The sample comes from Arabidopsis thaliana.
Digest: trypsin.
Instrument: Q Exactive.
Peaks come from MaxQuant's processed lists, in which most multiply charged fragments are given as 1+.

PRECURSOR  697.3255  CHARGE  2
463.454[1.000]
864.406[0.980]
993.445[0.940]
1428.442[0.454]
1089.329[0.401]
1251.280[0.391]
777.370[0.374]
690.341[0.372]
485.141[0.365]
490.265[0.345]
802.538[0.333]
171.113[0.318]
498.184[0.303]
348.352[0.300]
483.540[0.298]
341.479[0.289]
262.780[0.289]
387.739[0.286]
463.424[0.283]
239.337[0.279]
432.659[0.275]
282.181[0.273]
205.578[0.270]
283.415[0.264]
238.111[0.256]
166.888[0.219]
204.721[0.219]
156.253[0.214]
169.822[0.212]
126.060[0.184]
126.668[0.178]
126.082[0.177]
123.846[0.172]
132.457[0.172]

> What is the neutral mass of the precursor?
Taking the proton mass 1.00728 off the m/z and then multiplying by 2 gives 1392.636 Da.

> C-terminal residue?
Arginine, R.

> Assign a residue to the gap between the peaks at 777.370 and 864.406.
The residue mass of serine (S) is 87.032, which matches the gap of 87.036.

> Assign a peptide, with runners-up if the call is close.
VATEESSAEVTDR (confidence 0.99)

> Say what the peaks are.
864.406 [y8], 993.445 [y9], 777.370 [y7], 690.341 [y6], 490.265 [y4], 171.113 [b2]